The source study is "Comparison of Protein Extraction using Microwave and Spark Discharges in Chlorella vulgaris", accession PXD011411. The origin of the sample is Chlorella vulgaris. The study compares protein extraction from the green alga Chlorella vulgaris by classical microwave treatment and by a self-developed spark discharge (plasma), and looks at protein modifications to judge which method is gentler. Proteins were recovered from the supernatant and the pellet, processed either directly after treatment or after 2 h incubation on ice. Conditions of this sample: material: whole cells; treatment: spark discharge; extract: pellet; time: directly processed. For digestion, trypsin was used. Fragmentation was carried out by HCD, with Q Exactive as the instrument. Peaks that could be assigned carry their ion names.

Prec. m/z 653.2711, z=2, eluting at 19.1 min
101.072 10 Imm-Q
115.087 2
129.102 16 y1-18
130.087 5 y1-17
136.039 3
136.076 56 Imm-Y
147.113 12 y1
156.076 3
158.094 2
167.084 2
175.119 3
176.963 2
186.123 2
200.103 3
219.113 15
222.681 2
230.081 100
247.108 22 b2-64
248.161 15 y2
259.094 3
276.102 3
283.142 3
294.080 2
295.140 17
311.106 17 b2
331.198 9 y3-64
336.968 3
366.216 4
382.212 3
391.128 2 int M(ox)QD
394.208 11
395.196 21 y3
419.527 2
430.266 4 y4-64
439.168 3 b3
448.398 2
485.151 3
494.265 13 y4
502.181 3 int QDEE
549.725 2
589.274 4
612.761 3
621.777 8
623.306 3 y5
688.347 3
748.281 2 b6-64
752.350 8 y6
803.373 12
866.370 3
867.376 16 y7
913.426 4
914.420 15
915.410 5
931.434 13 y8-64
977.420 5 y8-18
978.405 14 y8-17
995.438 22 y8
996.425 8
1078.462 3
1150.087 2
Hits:
1. YM(ox)QDEEVM(ox)TK (prob. 99%)
Modifications: oxidation on M2 and oxidation on M8 | Calculated mass: 1304.5265 Da | Matched intensity: 52% | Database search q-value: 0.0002 | Order taken from the database: Y1-M2